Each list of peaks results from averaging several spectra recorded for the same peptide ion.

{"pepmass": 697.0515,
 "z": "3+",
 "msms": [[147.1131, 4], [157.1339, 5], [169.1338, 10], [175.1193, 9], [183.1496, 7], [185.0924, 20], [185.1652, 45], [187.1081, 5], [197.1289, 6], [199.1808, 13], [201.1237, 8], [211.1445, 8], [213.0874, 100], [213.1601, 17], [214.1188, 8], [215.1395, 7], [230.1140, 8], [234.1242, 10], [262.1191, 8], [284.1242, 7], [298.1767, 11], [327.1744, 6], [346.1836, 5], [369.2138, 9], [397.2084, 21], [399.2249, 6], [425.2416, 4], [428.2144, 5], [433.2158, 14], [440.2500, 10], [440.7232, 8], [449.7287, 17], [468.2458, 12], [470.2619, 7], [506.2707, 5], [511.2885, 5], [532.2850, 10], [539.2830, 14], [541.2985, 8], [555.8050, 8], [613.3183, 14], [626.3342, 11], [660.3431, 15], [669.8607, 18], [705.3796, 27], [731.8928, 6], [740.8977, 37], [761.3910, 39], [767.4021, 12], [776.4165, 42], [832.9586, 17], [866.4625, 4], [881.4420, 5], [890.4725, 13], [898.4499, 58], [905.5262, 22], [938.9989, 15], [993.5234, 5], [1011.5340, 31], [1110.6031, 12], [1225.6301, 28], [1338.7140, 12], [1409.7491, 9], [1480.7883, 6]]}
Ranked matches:
1. VLPDIAAAIDVIHTQVSGGGR: 0.99
Bonds covered: 17 of 20
Stretches of unproven order: V1-L2
Annotated peaks: 175.1193 y1; 183.1496 internal-LP-28; 185.0924 internal-PD-28; 185.1652 a2; 187.1081 internal-VS; 211.1445 internal-LP; 213.0874 internal-PD; 213.1601 b2; 214.1188 internal-AAA; 230.1140 internal-TQ; 346.1836 y4; 397.2084 internal-PDIA; 399.2249 internal-AIDV; 425.2416 b4; 433.2158 y5; 440.7232 y9-18^2; 449.7287 y9^2; 468.2458 internal-PDIAA; 506.2707 y10^2; 532.2850 y6; 539.2830 internal-PDIAAA; 555.8050 y11^2; 613.3183 y12^2; 626.3342 y19^3; 660.3431 y7; 669.8607 y13^2; 705.3796 y14^2; 731.8928 y15-18^2; 740.8977 y15^2; 761.3910 y8; 776.4165 y16^2; 832.9586 y17^2; 890.4725 y18^2; 898.4499 y9; 938.9989 y19^2; 993.5234 y10-18; 1011.5340 y10; 1110.6031 y11; 1225.6301 y12; 1338.7140 y13; 1409.7491 y14; 1480.7883 y15

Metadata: The analysed material came from Escherichia coli. Fragmentation technique: HCD.